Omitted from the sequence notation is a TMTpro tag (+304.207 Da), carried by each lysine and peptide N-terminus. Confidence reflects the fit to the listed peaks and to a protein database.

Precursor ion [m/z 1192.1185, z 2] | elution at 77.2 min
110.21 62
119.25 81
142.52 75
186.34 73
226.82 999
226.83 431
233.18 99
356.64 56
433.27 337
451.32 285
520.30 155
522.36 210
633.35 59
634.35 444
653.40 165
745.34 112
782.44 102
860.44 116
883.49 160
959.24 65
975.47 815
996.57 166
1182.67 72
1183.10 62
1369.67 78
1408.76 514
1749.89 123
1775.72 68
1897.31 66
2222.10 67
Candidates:
- QSNPEDPESVLTEMAK (99%)
Mods: only the fixed ones; Calculated mass: 2382.2234 Da; Mass error: -0.4 ppm; Bonds covered: 12 of 15; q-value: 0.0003; Order not fixed by the main ion series: P4-E5, P7-E8, S9-V10
Matched peaks: 433.27: b1+ | 451.32: y1+ | 520.30: b2+ | 522.36: y2+ | 634.35: b3+ | 653.40: y3+ | 782.44: y4+ | 860.44: b5+ | 883.49: y5+ | 975.47: b6+ | 996.57: y6+ | 1182.67: y8+ | 1183.10: parent-H2O++ | 1369.67: b10-H2O+ | 1408.76: y10+ | 1749.89: y13+

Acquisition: Protease: trypsin. MS instrument: Orbitrap Fusion Lumos.